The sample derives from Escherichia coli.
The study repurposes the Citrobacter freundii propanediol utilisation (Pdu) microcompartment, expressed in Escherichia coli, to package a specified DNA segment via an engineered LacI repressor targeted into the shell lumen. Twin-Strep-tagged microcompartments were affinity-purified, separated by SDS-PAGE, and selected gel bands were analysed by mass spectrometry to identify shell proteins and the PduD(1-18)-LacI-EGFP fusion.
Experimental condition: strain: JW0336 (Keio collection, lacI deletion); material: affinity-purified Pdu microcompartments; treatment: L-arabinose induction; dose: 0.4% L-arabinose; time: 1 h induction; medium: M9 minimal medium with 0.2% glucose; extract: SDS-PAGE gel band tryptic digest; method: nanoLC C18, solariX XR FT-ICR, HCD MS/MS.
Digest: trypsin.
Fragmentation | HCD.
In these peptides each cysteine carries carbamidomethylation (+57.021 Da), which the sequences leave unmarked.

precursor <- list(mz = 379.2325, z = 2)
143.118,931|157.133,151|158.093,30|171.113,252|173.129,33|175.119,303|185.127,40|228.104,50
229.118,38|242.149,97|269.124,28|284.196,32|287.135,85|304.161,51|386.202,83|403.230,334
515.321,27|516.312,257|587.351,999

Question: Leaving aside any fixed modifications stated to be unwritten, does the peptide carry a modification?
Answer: No reportable modification.

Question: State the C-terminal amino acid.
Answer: Arginine, written R.

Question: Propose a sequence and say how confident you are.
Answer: {"GIAIVER": "98%"}

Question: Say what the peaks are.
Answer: a2+ 143.118; int IA-CO 157.133; y1-NH3+ 158.093; b2+ 171.113; y1+ 175.119; int IA 185.127; int VE 229.118; b3+ 242.149; int AIV 284.196; y2-NH3+ 287.135; y2+ 304.161; y3-NH3+ 386.202; y3+ 403.230; y4+ 516.312; y5+ 587.351

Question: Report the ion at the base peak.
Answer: The peak at m/z 587.351 comes from y5+, that is, the last 5 residues (AIVER), charge 1+.

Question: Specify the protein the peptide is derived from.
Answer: Anaerobic ribonucleoside-triphosphate reductase (nrdD, P28903), residues 517 to 523 (other genes whose proteins hold it: 1).

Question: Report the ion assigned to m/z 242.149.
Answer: Identity of m/z 242.149: b3+ - the first 3 residues (GIA), charge 1+.